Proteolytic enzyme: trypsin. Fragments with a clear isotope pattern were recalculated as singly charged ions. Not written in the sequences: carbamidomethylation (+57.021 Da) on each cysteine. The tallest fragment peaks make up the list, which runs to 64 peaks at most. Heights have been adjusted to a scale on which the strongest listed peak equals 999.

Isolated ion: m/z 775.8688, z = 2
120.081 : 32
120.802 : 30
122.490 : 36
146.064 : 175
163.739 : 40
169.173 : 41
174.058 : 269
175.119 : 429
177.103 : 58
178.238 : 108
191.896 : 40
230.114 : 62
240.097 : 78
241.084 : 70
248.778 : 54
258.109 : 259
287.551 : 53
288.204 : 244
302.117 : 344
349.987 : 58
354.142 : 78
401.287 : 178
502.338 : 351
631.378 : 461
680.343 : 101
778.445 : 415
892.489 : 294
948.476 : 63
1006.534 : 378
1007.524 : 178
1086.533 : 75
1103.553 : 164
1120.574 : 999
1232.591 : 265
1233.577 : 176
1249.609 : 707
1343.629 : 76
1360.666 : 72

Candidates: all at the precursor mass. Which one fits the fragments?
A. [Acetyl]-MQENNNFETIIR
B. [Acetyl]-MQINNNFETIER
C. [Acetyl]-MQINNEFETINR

Option A: [Acetyl]-MQENNNFETIIR. Tally of matched b and y ions: 12 for A, 4 for B and 4 for C.

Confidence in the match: firm
Assignments:
| m/z | ion |
|---|---|
| 120.081 | immonium F |
| 146.064 | a1 |
| 174.058 | b1 |
| 175.119 | y1 |
| 230.114 | internal-QE-CO |
| 240.097 | internal-QE-H2O |
| 258.109 | internal-QE |
| 288.204 | y2 |
| 302.117 | b2 |
| 401.287 | y3 |
| 502.338 | y4 |
| 631.378 | y5 |
| 680.343 | y11-H2O++ |
| 778.445 | y6 |
| 892.489 | y7 |
| 1006.534 | y8 |
| 1103.553 | y9-NH3 |
| 1120.574 | y9 |
| 1232.591 | y10-NH3 |
| 1249.609 | y10 |